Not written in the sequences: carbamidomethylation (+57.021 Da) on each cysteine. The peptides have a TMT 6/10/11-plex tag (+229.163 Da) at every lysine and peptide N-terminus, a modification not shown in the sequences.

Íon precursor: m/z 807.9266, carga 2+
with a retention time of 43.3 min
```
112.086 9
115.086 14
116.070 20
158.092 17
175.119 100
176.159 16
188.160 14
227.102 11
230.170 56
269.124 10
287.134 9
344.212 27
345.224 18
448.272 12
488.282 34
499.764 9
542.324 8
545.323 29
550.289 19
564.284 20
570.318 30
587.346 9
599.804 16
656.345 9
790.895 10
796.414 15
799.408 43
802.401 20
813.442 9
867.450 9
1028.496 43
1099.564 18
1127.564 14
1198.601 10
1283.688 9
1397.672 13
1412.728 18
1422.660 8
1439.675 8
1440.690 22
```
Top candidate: NSRPEANEALER (confident, 99%)
Mods: only the fixed ones | Monoisotopic mass: 1613.8324 Da | Mass error: +3.8 ppm | Share of listed intensity explained: 68% | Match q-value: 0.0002 | Taxon: Homo sapiens
Peaks accounted for:
y1	175.119
y4	488.282
y7	802.401
y9	1028.496
b1	344.212
b3	587.346
b5	813.442
b7^2	499.764
b8	1127.564
b8^2	564.284
b9	1198.601
b9^2	599.804
b10^2	656.345
y1-NH3	158.092
y2-NH3	287.134
b3-NH3	570.318
b5-NH3	796.414
b6-NH3	867.450
a8	1099.564
p-NH3^2	799.408
int PE	227.102
Imm-R-NH3	112.086
cleaved tag	230.170

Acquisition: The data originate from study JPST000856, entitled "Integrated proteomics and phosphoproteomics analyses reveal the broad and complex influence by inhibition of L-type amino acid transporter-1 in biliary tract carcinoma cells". Sample: Homo sapiens. Sample conditions: strain: KKU-213; material: biliary tract cancer cells; extract: whole proteome. Proteins were digested with trypsin. Acquired on Q Exactive.